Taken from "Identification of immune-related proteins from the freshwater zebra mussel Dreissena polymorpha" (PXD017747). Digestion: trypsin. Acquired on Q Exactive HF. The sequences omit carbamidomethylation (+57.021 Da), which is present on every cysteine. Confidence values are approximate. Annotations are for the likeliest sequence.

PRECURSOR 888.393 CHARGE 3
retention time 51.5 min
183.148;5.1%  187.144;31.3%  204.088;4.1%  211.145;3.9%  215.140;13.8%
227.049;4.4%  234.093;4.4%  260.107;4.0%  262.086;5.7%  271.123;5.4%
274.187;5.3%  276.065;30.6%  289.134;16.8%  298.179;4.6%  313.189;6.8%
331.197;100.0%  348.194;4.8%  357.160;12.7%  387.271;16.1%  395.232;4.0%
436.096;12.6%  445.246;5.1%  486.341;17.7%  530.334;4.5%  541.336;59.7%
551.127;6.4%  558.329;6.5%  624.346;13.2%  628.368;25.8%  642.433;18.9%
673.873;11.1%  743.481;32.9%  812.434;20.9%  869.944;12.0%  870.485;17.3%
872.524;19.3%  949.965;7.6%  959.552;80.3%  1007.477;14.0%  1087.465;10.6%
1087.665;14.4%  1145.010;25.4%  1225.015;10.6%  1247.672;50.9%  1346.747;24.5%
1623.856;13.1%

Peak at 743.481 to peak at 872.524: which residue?
The spacing of 129.043 matches glutamate (E), whose residue mass is 129.043.

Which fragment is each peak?
y2 (274.187), y3 (387.271), y4 (486.341), y6 (642.433), y7 (743.481), y8 (872.524), y9 (959.552), y10 (1087.665), y11 (1247.672), y11²⁺ (624.346), y12 (1346.747), y12²⁺ (673.873), y15 (1623.856), y15²⁺ (812.434), y16²⁺ (869.944), y17²⁺ (949.965), y18²⁺ (1007.477), y20²⁺ (1145.010), y21²⁺ (1225.015), b2 (215.140), b3-H2O (357.160), a2 (187.144), TC-CO internal (234.093), VC internal (260.107), TC internal (262.086), CD internal (276.065), CK internal (289.134), CDC internal (436.096), CDCD internal (551.127)

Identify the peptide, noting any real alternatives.
ITCDCDCDGGYVCKSETGVVIVR (very strong)

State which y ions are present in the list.
y2, y3, y4, y6, y7, y8, y9, y10, y11, y12, y15, y16, y17, y18, y20 and y21.

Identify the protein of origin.
Uncharacterized protein (DPMN_031324, A0A9D4RH80), residues 469 to 491.